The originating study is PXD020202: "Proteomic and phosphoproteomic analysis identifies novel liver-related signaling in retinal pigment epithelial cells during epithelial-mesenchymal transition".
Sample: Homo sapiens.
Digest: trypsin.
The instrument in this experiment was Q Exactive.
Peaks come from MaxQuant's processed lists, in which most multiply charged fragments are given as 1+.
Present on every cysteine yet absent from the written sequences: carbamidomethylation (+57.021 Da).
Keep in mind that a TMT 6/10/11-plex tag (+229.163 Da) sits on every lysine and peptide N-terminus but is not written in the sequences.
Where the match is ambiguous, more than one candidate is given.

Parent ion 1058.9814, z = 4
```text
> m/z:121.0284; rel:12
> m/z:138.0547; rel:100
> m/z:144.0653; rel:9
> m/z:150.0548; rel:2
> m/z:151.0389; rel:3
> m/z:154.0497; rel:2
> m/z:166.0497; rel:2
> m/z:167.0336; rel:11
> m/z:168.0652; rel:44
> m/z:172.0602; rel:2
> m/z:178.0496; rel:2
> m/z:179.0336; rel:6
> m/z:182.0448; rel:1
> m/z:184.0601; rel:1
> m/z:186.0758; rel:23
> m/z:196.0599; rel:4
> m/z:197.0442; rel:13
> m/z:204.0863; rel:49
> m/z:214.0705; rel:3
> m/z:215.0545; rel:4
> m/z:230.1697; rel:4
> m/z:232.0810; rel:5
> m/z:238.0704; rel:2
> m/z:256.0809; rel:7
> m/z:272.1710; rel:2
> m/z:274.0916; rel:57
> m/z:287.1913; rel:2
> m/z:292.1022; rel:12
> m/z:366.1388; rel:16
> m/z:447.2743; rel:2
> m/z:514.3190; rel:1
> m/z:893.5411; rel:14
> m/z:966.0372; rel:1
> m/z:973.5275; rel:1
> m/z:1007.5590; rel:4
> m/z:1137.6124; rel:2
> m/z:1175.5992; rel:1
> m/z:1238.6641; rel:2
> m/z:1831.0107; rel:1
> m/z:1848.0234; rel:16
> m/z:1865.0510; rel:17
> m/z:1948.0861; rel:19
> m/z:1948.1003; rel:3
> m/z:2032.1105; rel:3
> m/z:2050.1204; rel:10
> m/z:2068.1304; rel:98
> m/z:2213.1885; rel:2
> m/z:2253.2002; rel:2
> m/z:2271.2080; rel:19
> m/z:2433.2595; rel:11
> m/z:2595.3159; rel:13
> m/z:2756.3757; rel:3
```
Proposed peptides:
* GLN(HexNAc4Hex6NeuAc2)LTEDTYKPR isolated at M+1 | very likely
Formula: C167[13C]8H285N25[15N]2O91
Theoretical neutral mass: 4230.8713 Da
Share of listed intensity explained: 77%
Cleavages seen: 6 of 11
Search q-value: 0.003
Protein match: Galectin-3-binding protein (LGALS3BP, Q08380)
Position in protein: 396-407
Order taken from the database: L2-N3, E6-D7, T8-K10, P11-R12
Peak assignments: 138.0547 (oxonium HexNAc fragment); 144.0653 (oxonium HexNAc fragment); 168.0652 (oxonium HexNAc-2H2O); 186.0758 (oxonium HexNAc-H2O); 204.0863 (oxonium HexNAc); 230.1697 (tag ion); 272.1710 (y2); 274.0916 (oxonium NeuAc-H2O); 287.1913 (b1); 292.1022 (oxonium NeuAc); 366.1388 (oxonium HexHexNAc); 447.2743 (y5^2+); 514.3190 (b3); 893.5411 (y5); 1137.6124 (y7); 1238.6641 (y8); 1865.0510 (Y0); 2068.1304 (Y1); 2271.2080 (Y2); 2433.2595 (Y3); 2595.3159 (Y4)